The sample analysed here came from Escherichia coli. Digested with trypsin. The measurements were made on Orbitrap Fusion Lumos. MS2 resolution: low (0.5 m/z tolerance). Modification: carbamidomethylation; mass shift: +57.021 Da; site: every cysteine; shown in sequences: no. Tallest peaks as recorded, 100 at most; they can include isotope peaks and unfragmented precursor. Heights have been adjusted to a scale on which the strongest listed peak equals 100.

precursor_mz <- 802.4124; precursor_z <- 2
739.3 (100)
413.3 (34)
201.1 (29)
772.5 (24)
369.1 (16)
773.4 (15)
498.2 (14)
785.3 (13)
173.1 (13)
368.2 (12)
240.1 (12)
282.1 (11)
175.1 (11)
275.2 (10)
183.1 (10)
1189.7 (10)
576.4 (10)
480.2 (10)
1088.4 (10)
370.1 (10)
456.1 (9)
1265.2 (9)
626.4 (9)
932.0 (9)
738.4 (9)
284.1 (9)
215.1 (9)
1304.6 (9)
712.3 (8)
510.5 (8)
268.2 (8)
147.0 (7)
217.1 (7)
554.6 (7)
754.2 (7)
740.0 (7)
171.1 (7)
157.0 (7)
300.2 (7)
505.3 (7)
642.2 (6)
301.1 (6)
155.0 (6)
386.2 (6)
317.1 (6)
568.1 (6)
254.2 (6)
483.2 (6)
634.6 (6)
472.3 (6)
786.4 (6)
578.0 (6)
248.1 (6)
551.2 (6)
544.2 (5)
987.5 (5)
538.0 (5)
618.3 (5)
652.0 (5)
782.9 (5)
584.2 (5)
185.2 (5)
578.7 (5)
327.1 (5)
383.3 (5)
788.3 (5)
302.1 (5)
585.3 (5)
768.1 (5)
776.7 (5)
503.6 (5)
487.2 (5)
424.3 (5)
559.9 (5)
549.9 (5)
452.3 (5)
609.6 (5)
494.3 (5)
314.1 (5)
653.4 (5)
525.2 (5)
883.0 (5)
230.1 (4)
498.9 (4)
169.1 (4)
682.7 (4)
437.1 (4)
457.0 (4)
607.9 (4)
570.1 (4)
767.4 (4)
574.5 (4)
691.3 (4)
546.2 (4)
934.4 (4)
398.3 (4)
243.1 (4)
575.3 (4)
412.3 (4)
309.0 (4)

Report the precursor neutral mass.
1602.810 Da, from (m/z − 1.00728) × 2.

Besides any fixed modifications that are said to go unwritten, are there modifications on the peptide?
Modifications to report: none.

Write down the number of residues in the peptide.
The peptide has 15 residues.

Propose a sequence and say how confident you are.
EAVDTTSQPVATEKK
ID confidence: high, 99%

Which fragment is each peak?
147.0 = y1, 173.1 = a2, 183.1 = b2-H2O, 201.1 = b2, 275.2 = y2, 282.1 = b3-H2O, 300.2 = b3, 386.2 = y3-H2O, 494.3 = y9++, 498.2 = b5-H2O, 505.3 = y4, 576.4 = y5, 772.5 = y7, 773.4 = y7 iso1, 987.5 = y9, 1189.7 = y11, 1304.6 = y12

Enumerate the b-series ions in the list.
b2 and b3.

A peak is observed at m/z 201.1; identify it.
That peak, m/z 201.1, is b2: the first 2 residues (EA), charge 1+.

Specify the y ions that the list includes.
y1, y2, y4, y5, y7, y9, y11 and y12.